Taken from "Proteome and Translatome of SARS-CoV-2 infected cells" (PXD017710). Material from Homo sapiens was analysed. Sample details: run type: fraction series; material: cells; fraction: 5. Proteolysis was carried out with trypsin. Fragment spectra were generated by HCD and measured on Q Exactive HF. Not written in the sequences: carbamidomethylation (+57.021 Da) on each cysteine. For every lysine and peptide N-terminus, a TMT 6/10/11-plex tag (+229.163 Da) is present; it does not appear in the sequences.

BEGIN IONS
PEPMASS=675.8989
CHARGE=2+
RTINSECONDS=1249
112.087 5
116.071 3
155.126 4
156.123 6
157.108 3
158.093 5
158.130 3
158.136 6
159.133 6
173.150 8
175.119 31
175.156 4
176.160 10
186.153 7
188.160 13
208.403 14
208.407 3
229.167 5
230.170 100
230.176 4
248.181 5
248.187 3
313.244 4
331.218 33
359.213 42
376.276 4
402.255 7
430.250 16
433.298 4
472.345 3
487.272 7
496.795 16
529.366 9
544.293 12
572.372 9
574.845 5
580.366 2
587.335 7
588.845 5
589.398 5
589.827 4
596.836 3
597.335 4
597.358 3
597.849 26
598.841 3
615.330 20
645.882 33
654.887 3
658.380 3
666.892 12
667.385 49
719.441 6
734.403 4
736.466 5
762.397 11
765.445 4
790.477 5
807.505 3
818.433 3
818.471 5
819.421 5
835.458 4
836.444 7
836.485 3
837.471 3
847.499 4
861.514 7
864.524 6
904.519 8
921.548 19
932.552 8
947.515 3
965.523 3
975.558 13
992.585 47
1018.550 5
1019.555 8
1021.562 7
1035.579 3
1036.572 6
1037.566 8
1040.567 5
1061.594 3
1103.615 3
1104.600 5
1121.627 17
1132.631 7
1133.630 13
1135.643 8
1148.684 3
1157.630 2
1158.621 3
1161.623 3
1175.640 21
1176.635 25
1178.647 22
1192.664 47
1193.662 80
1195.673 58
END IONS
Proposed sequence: EAGGAFGKR 0.99
Molecular formula: C54[13C]8H101N15[15N]2O16 | Mass error: +0.8 ppm | Cleavages seen: 8 of 8 | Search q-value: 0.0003 | Protein: ATPase inhibitor, mitochondrial (ATP5IF1, Q9UII2) | Protein's organism: Homo sapiens
Assigned peaks: 112.087 = immonium R-NH3, 157.108 = y1-H2O, 158.093 = y1-NH3, 175.119 = y1, 230.170 = tag ion, 331.218 = a1, 359.213 = b1, 402.255 = a2, 430.250 = b2, 487.272 = b3, 496.795 = y8^2, 544.293 = b4, 572.372 = y3-NH3, 587.335 = a5, 588.845 = b8^2, 589.398 = y3, 615.330 = b5, 666.892 = parent-H2O^2, 667.385 = parent-NH3^2, 719.441 = y4-NH3, 734.403 = a6, 736.466 = y4, 762.397 = b6, 790.477 = y5-NH3, 807.505 = y5, 819.421 = b7, 847.499 = y6-NH3, 864.524 = y6, 904.519 = y7-NH3, 921.548 = y7, 975.558 = y8-NH3, 992.585 = y8